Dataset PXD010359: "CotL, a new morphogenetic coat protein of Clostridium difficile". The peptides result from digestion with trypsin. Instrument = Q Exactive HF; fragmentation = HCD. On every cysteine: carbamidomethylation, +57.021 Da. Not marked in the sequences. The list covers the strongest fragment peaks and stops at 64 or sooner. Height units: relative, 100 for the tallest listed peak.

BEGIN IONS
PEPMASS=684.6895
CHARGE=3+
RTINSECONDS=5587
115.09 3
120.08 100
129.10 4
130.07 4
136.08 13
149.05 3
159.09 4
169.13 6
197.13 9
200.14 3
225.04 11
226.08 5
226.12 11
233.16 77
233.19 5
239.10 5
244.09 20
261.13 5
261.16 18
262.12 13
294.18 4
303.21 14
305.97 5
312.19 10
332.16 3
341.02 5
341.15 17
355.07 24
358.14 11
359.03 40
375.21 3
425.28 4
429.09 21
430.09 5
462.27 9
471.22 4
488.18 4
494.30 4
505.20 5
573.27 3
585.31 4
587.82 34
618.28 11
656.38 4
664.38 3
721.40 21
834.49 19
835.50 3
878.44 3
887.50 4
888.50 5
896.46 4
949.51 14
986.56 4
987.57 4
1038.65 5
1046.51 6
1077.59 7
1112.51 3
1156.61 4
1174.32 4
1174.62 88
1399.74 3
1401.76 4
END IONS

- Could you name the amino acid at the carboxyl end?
  Lysine [K].

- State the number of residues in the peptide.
  17 residues in total.

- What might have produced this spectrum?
  FIFNENIPQDLGFVDRK
Confidence in the match: near certain, 99%

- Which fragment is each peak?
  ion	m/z
imm(F)	120.08
y1-H2O	129.10
int NE-H2O	226.08
int PQ	226.12
a2	233.16
int NE	244.09
b2	261.16
int FN	262.12
y2	303.21
int PQD	341.15
int NEN	358.14
int IFN	375.21
int NENI	471.22
int FNEN	505.20
y10^2	587.82
y5	664.38
y6	721.40
y7	834.49
b7	878.44
y15^2	896.46
y8	949.51
y10-H2O	1156.61
y10	1174.62
y12	1401.76